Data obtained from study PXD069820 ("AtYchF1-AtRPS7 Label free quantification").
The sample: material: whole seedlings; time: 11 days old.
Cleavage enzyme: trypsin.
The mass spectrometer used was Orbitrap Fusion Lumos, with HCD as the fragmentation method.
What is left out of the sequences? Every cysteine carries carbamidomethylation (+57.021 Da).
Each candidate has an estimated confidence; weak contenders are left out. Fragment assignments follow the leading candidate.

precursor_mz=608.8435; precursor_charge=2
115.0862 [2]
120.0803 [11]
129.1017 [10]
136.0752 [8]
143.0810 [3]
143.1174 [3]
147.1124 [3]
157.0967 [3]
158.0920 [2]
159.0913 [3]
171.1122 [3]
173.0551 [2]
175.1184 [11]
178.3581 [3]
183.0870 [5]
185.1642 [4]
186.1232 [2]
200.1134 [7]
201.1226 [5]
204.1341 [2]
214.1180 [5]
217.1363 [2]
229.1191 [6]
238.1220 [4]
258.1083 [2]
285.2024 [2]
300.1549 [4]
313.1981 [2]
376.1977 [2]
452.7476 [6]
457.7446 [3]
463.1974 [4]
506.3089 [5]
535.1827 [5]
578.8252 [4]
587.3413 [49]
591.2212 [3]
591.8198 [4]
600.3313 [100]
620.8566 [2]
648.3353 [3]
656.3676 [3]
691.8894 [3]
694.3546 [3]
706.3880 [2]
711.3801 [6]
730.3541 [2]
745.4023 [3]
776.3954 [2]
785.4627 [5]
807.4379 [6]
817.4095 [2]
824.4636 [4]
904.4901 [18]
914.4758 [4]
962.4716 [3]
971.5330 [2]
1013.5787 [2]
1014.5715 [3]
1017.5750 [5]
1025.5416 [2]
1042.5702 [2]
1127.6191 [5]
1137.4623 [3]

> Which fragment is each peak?
y1 +R (175.12) | y4 +LFA (506.31) | y6 +AE (706.39) | y7 +T (807.44) | y8 +P (904.49) | y8^2 (452.75) | y9 +I (1017.58) | b1 +[Carbamyl]-R (200.11) | b2 +I (313.20) | b6 (711.38) | b7 +L (824.46) | b8 +F (971.53) | b9 +A (1042.57) | y1-NH3 (158.09) | y3-NH3 (376.20) | b6-NH3 (694.35) | b9-NH3 (1025.54) | a2 (285.20) | a9 (1014.57) | prec-NH3^2 (600.33) | imm(F) (120.08)

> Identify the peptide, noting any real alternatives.
[Carbamyl]-RIPTAELFAR
Certainty: 85%

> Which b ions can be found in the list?
b1, b2, b6, b7, b8 and b9.